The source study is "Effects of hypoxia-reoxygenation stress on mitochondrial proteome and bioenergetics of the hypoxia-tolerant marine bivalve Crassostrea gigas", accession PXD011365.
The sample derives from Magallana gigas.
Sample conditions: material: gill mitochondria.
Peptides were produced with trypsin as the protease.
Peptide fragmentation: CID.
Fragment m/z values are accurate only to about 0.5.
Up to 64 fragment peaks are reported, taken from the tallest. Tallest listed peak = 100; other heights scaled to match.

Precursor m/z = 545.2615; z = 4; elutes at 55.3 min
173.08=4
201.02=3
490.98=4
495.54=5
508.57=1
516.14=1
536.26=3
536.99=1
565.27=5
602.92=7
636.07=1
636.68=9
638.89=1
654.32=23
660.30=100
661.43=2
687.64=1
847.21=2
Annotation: 565.27 -> y14³⁺; 602.92 -> y15³⁺; 636.68 -> y16³⁺; 660.30 -> y17³⁺; 201.02 -> b2; 173.08 -> a2; 654.32 -> y17-H2O³⁺ or y17-NH3³⁺
Candidates:
1. SIATLM[Oxidation]SDEVFHDVAYHAR (90%)
Theoretical neutral mass: 2177.0212 Da
Error: -2.0 ppm
Bond coverage: 4 of 18
Precursor neutral mass: 2177.017 Da
Order not fixed by the main ion series: S1-I2, M6-R19